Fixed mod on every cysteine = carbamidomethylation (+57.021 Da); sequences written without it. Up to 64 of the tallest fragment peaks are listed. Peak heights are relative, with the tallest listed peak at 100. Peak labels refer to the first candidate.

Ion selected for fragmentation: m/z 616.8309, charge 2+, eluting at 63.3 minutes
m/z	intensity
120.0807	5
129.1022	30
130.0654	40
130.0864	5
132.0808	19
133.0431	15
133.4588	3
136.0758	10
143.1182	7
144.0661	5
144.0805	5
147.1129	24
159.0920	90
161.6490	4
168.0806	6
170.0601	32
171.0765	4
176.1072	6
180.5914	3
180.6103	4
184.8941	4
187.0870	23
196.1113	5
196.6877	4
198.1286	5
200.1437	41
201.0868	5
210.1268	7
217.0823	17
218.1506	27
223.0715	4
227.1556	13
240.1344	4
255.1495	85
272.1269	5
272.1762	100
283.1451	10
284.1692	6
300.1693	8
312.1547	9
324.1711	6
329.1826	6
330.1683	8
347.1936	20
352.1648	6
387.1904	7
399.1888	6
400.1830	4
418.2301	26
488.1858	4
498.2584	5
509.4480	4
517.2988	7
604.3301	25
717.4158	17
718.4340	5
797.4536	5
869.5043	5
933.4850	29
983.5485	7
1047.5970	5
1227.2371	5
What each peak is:
y1 +K	147.1129
y2 +A	218.1506
y3 +E	347.1936
y4 +A	418.2301
y5 +V	517.2988
y6 +S	604.3301
y7 +I	717.4158
y9 +SE	933.4850
b2 +WL	300.1693
y1-H2O	129.1022
y1-NH3	130.0864
y3-H2O	329.1826
y3-NH3	330.1683
a2	272.1762
internal AE	201.0868
internal SE	217.0823
internal AEA	272.1269
internal SVAE	387.1904
immonium W	159.0920
Call: WLSEISVAEAK
Estimated confidence: 0.99
Molecular formula: C56H89N13O18
Theoretical neutral mass: 1231.6449 Da
Matched intensity: 50%
Backbone bonds with an ion: 8 of 10
Species: Treponema denticola
Observed mass: 1231.647 Da

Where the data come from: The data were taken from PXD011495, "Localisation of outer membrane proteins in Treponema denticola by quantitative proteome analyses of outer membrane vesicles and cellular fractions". This one is from Treponema denticola ATCC 35405. The sample: strain: ATCC 35405. Proteins were proteolysed with trypsin. Instrument used: Q Exactive. Fragmentation used: HCD.